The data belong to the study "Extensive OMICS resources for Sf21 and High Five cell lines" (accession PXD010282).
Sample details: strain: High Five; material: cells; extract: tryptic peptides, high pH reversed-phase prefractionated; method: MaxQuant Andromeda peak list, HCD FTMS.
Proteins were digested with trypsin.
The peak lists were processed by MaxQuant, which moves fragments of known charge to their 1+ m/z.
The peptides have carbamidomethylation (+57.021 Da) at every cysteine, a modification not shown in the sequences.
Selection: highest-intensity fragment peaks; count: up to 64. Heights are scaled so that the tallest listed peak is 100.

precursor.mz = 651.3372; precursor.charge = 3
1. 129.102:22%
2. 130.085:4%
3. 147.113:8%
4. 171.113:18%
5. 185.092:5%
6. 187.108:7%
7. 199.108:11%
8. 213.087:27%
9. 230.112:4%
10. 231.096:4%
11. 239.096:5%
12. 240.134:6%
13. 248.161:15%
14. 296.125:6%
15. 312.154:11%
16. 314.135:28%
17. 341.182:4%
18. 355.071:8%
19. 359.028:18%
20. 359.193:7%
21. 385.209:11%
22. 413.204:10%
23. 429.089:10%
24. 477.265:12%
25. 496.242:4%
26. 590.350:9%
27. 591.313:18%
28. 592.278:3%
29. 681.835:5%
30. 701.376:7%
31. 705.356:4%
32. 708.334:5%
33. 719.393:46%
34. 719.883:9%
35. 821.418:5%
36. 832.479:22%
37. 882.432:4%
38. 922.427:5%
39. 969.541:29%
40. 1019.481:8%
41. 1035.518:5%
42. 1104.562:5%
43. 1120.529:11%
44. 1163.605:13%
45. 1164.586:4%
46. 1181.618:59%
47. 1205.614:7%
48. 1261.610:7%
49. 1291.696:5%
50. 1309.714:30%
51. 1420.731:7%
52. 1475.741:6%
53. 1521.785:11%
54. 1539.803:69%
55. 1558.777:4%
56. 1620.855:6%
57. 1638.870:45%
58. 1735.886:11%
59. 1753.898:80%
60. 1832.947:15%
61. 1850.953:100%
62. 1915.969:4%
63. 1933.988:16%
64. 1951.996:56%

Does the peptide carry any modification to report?
Negative.

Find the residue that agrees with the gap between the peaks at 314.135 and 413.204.
A difference of 99.069 is observed; it matches valine (V), residue mass 99.068.

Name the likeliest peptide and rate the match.
TPDVTEKPDHIEITQTK
Estimated probability: 99%

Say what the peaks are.
147.113 [y1], 248.161 [y2], 477.265 [y4], 590.350 [y5], 719.393 [y6], 832.479 [y7], 969.541 [y8], 1181.618 [y10], 591.313 [y10²⁺], 1309.714 [y11], 719.883 [y12²⁺], 1539.803 [y13], 1638.870 [y14], 1753.898 [y15], 1850.953 [y16], 199.108 [b2], 314.135 [b3], 413.204 [b4], 1120.529 [b10], 681.835 [b12²⁺], 1475.741 [b13], 129.102 [y1-H2O], 130.085 [y1-NH3], 359.193 [y3-NH3], 1163.605 [y10-H2O], 1164.586 [y10-NH3], 1291.696 [y11-H2O], 1521.785 [y13-H2O], 1620.855 [y14-H2O], 1735.886 [y15-H2O], 1832.947 [y16-H2O], 296.125 [b3-H2O], 496.242 [b5-H2O], 1558.777 [b14-H2O], 171.113 [a2], 385.209 [a4], 1951.996 [parent], 185.092 [internal PD-CO], 213.087 [internal PD], 230.112 [internal TQ], 231.096 [internal TE], 312.154 [internal PDV], 341.182 [internal KPD], 705.356 [internal PDHIEI]